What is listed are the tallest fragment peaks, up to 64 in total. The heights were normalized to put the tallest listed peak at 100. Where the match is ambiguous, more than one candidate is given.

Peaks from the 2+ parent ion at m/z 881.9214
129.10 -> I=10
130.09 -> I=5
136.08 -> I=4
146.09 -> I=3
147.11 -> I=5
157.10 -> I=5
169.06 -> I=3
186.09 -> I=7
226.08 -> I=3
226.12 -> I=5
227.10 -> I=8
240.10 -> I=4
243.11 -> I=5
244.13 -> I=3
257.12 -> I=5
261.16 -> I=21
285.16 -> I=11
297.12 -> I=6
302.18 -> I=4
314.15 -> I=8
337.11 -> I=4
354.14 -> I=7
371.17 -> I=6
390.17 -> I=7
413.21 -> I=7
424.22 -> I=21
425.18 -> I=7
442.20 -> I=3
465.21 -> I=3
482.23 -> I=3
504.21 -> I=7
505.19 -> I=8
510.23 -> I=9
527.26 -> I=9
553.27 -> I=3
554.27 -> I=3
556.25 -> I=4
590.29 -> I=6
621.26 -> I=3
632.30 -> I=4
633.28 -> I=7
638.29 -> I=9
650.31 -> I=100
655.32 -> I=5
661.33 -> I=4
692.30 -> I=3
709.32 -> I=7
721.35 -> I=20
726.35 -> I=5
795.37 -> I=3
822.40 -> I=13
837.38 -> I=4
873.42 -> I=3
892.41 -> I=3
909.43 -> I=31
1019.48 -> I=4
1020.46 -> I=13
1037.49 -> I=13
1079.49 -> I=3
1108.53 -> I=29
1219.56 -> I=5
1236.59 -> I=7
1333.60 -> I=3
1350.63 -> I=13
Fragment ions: 147.11 y1, 261.16 y2, 424.22 y3, 650.31 y5, 721.35 y6, 822.40 y7, 909.43 y8, 1037.49 y9, 1108.53 y10, 1236.59 y11, 1350.63 y12, 157.10 b2, 285.16 b3, 413.21 b4, 527.26 b5, 655.32 b6, 726.35 b7, 130.09 y1-NH3, 244.13 y2-NH3, 632.30 y5-H2O, 633.28 y5-NH3, 892.41 y8-NH3, 1019.48 y9-H2O, 1020.46 y9-NH3, 1219.56 y11-NH3, 1333.60 y12-NH3, 795.37 y14-NH3²⁺, 510.23 b5-NH3, 638.29 b6-NH3, 709.32 b7-NH3, 837.38 b8-NH3, 129.10 a2, 186.09 internal-GQ, 227.10 internal-PE, 243.11 internal-QN, 257.12 internal-QQ, 314.15 internal-GQQ, 371.17 internal-QQN, 390.17 internal-PEY, 442.20 internal-QNQA, 504.21 internal-PEYN, 136.08 immonium Y
Likeliest peptide: VGQQNQAQSTAPEYNK (99%)
Modified residues: none | Formula: C73H115N23O28 | Mass error: +0.0 ppm | Intensity explained: 84% | From protein: Far upstream element (FUSE) binding protein 3 (FUBP3, A0A671YSK0) | Protein positions: 492-507

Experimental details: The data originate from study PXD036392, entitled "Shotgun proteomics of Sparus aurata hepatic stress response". The origin of the sample is Sparus aurata. Proteolytic enzyme: trypsin. Mass spectrometer used: Q Exactive.